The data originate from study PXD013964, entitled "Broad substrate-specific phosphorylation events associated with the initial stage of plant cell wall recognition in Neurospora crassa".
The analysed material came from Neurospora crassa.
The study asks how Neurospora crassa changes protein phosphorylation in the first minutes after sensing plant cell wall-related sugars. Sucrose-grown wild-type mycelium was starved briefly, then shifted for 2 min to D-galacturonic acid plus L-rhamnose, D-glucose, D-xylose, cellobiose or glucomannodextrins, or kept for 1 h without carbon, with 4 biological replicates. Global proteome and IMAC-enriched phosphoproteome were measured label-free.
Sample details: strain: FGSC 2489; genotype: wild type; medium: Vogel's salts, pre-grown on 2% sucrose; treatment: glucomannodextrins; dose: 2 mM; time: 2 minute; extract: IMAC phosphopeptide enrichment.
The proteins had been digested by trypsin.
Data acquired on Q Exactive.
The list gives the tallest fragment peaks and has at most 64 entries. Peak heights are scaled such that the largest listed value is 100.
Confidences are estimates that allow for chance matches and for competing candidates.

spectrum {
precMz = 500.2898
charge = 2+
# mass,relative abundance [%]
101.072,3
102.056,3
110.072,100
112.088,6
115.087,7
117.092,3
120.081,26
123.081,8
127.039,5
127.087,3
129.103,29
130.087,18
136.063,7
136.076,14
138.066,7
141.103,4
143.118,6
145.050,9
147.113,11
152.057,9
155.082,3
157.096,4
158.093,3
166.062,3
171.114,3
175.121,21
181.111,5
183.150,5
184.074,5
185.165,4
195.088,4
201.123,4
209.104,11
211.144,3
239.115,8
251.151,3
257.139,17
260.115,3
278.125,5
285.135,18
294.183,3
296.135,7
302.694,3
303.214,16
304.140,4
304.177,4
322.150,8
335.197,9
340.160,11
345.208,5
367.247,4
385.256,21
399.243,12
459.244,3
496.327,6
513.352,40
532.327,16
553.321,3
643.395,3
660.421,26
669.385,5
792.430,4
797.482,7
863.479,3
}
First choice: TTHFPLRK
Chance of being right: 99%
Other candidates: none in contention
Elemental formula: C46H74N14O11; Theoretical neutral mass: 998.5661 Da; Explained intensity: 59%; From protein: 60S ribosomal protein L35 (NCU10498, A7UW39); Organism: Neurospora crassa; Measured neutral mass: 998.565 Da; Residues the ladder does not order: P5-L6
Annotation: 110.072 = imm(H), 112.088 = imm(R-17), 120.081 = imm(F), 129.103 = y1-18, 130.087 = y1-17, 147.113 = y1, 183.150 = PL-28 internal, 211.144 = PL internal, 239.115 = TH internal, 257.139 = HF-28 internal, 285.135 = HF internal, 303.214 = y2, 322.150 = b3-18, 340.160 = b3, 367.247 = PLR internal, 399.243 = y6^2+, 496.327 = y4-17, 513.352 = y4, 643.395 = y5-17, 660.421 = y5, 797.482 = y6